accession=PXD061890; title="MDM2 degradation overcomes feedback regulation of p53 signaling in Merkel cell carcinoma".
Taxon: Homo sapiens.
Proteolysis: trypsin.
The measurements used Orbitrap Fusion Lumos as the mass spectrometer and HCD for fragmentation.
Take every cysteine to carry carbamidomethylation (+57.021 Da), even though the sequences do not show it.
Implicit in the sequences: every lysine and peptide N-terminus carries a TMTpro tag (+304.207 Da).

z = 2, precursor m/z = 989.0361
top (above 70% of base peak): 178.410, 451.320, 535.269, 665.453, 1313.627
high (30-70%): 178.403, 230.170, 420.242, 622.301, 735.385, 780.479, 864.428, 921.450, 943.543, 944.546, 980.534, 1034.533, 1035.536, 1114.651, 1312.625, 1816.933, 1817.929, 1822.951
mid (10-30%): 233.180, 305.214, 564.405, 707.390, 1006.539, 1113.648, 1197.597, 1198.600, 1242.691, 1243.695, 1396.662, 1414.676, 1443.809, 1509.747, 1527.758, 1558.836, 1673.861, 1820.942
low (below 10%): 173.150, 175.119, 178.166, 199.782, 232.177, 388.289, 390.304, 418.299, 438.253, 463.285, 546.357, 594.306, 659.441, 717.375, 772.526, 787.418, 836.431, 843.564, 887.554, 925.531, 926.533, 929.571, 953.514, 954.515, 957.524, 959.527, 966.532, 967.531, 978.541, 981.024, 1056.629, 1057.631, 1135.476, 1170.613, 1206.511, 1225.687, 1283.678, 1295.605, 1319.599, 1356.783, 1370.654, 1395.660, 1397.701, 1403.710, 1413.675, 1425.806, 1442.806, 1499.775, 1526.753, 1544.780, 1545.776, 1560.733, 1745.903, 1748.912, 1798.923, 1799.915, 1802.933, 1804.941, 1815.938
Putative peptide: DDSIEGIYDTLK (high)
Mods: only the fixed ones | Elemental formula: C75[13C]14H143N15[15N]4O30 | Monoisotopic mass: 1976.0599 Da | Error: -1.2 ppm | Share of listed intensity explained: 54% | Backbone bonds with an ion: 11 of 11 | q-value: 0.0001 | Protein's organism: Homo sapiens
Fragment ions:
- tag ion, 305.214
- b1, 420.242
- y1, 451.320
- b2, 535.269
- y2, 564.405
- a3, 594.306
- b3, 622.301
- y3, 665.453
- a4, 707.390
- b4-H2O, 717.375
- b4, 735.385
- y4, 780.479
- a5, 836.431
- b5, 864.428
- b6, 921.450
- y5-H2O, 925.531
- y5, 943.543
- y5 iso1, 944.546
- parent-NH3^2+, 980.534
- a7, 1006.539
- b7, 1034.533
- b7 iso1, 1035.536
- y6, 1056.629
- y7, 1113.648
- b8, 1197.597
- y8, 1242.691
- b9, 1312.625
- b10-H2O, 1395.660
- b10-H2O iso1, 1396.662
- b10, 1413.675
- y10, 1442.806
- b11, 1526.753